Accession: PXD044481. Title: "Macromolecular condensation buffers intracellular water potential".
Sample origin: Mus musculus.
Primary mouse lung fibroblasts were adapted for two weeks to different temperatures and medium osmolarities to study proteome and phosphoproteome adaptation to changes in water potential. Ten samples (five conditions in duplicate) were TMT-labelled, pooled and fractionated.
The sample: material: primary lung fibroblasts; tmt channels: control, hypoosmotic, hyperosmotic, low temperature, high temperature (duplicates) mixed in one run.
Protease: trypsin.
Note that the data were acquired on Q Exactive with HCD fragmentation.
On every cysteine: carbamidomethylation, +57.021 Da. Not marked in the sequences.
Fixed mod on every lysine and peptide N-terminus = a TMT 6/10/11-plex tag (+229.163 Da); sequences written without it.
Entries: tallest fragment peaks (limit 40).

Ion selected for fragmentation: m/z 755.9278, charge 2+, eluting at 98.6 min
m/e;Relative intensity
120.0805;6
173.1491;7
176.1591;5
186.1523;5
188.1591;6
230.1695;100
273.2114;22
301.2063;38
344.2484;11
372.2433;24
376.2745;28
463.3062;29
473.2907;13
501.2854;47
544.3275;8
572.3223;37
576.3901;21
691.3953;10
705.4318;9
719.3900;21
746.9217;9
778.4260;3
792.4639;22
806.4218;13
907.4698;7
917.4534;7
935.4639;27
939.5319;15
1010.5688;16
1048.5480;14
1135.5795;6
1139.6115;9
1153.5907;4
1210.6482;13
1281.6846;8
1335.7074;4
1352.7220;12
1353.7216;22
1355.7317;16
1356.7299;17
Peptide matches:
1) AAEAFSELSK [99%]
Mods: only the fixed ones | Taxon: Mus musculus | Precursor neutral mass: 1509.841 Da | Order not shown by the fragments: none
Matched peaks: 120.0805 imm. F, 230.1695 tag ion, 273.2114 a1, 301.2063 b1, 344.2484 a2, 372.2433 b2, 376.2745 y1, 463.3062 y2, 473.2907 a3, 501.2854 b3, 544.3275 a4, 572.3223 b4, 576.3901 y3, 691.3953 a5, 705.4318 y4, 719.3900 b5, 746.9217 parent-H2O++, 778.4260 a6, 792.4639 y5, 806.4218 b6, 907.4698 a7, 917.4534 b7-H2O, 935.4639 b7, 939.5319 y6, 1010.5688 y7, 1048.5480 b8, 1135.5795 b9, 1139.6115 y8, 1210.6482 y9